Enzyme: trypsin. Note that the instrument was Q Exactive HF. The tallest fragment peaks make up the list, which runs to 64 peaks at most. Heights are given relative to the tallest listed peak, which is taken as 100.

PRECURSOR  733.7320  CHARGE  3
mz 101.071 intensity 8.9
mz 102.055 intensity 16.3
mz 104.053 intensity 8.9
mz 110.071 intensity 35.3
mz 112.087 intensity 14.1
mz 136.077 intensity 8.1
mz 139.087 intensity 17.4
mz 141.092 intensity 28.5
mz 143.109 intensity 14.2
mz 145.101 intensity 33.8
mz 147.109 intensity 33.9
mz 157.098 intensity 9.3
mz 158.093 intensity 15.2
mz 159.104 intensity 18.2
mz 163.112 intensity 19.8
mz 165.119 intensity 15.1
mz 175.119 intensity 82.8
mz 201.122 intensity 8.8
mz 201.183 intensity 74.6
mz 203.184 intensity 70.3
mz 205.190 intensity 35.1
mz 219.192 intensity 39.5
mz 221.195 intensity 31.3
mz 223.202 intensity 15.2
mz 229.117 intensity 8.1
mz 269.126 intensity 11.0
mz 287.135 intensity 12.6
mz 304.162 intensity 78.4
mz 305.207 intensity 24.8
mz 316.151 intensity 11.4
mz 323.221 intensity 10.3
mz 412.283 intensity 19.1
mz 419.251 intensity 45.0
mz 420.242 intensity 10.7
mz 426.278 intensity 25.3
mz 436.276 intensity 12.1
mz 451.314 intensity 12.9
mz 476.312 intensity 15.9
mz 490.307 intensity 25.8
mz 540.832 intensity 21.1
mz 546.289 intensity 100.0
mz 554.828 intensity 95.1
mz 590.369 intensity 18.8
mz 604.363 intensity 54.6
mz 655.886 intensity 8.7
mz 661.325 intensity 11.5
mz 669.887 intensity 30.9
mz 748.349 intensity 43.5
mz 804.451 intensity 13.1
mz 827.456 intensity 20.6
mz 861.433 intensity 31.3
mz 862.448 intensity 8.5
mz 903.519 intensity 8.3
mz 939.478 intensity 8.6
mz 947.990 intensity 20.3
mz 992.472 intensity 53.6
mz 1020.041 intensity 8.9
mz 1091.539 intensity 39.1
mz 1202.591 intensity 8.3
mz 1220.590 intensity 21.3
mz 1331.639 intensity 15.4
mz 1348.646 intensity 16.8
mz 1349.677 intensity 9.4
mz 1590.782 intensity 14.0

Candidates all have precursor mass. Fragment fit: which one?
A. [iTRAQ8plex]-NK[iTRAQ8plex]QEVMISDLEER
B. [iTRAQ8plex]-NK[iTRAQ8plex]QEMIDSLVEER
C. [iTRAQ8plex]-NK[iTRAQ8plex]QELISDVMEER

[iTRAQ8plex]-NK[iTRAQ8plex]QEVMISDLEER, choice A. b and y ions that find a matching peak: 17 for A, 9 for B and 9 for C.

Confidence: 99%
Peak assignments: y1 at 175.119 | y2 at 304.162 | y4 at 546.289 | y5 at 661.325 | y6 at 748.349 | y7 at 861.433 | y8 at 992.472 | y9 at 1091.539 | y10 at 1220.590 | y11 at 1348.646 | b1 at 419.251 | b2(2+) at 426.278 | b3(2+) at 490.307 | b4(2+) at 554.828 | b5(2+) at 604.363 | b6(2+) at 669.887 | b9(2+) at 827.456 | y1-17 at 158.093 | y2-17 at 287.135 | y10-18 at 1202.591 | y11-17 at 1331.639 | internal IS at 201.122 | internal EV at 229.117 | internal ISD at 316.151 | Imm-Q at 101.071 | Imm-E at 102.055 | Imm-M at 104.053 | Imm-R-17 at 112.087